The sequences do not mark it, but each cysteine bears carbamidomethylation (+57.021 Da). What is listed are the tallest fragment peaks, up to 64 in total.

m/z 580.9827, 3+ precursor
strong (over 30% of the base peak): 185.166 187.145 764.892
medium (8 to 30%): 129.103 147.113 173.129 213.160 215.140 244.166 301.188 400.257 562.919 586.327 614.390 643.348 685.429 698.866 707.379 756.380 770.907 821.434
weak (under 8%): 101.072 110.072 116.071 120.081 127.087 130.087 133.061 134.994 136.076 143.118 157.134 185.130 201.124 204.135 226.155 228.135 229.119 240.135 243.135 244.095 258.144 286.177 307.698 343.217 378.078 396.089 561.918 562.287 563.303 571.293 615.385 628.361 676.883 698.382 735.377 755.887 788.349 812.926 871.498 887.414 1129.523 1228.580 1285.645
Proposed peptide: VLDQNSNVSRVEVGPK
Estimated confidence: 0.99
PTMs: none; Calculated mass: 1739.9166 Da; Explained intensity: 63%; Cleavages seen: 10 of 15; Taxon: Homo sapiens
Identified fragments: 101.072 imm. Q, 129.103 y(1)-H2O+, 130.087 y(1)-NH3+, 147.113 y(1)+, 185.166 a(2)+, 201.124 int. LD-CO, 213.160 b(2)+, 226.155 y(2)-H2O+, 229.119 int. LD, 244.095 int. DQ, 244.166 y(2)+, 301.188 y(3)+, 400.257 y(4)+, 586.327 y(11)++, 643.348 y(12)++, 698.866 y(13)-NH3++, 707.379 y(13)++, 755.887 y(14)-H2O++, 756.380 y(14)-NH3++, 764.892 y(14)++, 812.926 y(15)-NH3++, 821.434 y(15)++, 871.498 y(8)+

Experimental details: The material is from Homo sapiens. Sample details: material: colorectal tissue, microdissected cells (FFPE); clinical group: normal mucosa. The fragmentation method was HCD.